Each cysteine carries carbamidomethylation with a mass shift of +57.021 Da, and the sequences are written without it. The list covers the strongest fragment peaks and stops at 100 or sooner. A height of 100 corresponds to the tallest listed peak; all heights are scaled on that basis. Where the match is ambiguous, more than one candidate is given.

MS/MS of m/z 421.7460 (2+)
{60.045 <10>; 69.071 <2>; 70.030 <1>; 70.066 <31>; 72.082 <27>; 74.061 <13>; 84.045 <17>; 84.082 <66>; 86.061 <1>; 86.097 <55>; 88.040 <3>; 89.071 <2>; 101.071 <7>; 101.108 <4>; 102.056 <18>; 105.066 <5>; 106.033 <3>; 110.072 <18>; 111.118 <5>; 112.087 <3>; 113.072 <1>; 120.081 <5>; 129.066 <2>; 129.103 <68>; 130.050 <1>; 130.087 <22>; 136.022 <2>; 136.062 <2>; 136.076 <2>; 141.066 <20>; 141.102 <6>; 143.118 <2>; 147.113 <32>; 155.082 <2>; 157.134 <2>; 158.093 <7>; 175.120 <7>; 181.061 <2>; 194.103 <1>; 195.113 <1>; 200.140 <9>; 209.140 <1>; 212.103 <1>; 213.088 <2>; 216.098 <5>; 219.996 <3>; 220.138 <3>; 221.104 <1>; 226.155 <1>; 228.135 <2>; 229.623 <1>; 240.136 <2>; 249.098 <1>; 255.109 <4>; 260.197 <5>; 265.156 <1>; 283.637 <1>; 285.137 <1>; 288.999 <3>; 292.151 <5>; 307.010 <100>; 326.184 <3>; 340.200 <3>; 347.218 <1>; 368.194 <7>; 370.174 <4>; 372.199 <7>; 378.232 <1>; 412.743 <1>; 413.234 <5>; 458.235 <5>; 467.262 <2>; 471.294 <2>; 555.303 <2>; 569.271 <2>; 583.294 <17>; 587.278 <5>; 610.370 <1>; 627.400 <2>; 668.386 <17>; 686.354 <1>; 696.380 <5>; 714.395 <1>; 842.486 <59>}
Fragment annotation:
y1 +K: 147.113
y2 +L: 260.197
y4 +PN: 471.294
y5 +R: 627.400
y6^2 +Q: 378.232
b2 +SQ: 216.098
b3 +R: 372.199
b5 +PN: 583.294
b5^2: 292.151
b6 +L: 696.380
y1-H2O: 129.103
y1-NH3: 130.087
y5-NH3: 610.370
b5-NH3^2: 283.637
a1: 60.045
a5: 555.303
a6: 668.386
p-H2O^2: 412.743
p-NH3^2: 413.234
p: 842.486
P immonium: 70.066
Q-NH3 immonium: 84.045
K-NH3 immonium: 84.082
L/I immonium: 86.097
Q immonium: 101.071
K immonium: 101.108
R-NH3 immonium: 112.087
Likeliest peptide: SQRPNLK
Est. probability: 95%
Modified residues: none; Molecular formula: C35H63N13O11; Error: +0.5 ppm; Matched intensity: 57%; Organism: Mus musculus; Termini: one end was not made by the enzyme

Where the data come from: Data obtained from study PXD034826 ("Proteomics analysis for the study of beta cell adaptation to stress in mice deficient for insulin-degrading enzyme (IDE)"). Species of origin: Mus musculus. Sample details: strain: NOD; material: pancreatic islets. Proteins were digested with trypsin. Measurements were performed with timsTOF as the instrument. Peaks come from MaxQuant's processed lists, in which most multiply charged fragments are given as 1+.